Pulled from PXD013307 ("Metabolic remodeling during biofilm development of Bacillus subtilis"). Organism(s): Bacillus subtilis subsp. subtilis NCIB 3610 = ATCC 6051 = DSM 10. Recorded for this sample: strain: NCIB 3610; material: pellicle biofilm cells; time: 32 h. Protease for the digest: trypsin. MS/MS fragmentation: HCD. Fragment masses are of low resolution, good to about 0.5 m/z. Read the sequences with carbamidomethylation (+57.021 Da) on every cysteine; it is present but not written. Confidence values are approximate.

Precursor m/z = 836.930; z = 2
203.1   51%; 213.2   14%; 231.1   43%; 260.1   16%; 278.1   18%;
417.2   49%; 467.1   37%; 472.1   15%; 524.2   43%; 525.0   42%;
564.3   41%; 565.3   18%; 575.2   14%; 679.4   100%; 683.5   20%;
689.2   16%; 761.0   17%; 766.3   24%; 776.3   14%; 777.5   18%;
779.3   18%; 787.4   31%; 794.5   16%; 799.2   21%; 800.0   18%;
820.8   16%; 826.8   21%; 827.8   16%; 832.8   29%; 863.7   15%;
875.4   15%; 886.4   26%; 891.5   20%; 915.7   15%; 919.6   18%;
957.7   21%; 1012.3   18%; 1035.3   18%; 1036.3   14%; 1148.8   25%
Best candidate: AEDSRLDAVLADIER
Certainty: probable, 90%
Other possibilities: none
Modifications: none; Molecular formula: C69H117N21O27; Theoretical neutral mass: 1671.8428 Da; Intensity explained: 21%; Bonds covered: 3 of 14; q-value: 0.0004; Protein match: AB hydrolase superfamily protein YclE (yclE, P94407); Position in protein: 65-79; Species: Bacillus subtilis; Order not fixed by the main ion series: A1-D3, S4-D7, A8-D12, I13-R15
Marked peaks:
417.2: y3+
679.4: y12++
787.4: b7+
886.4: y8+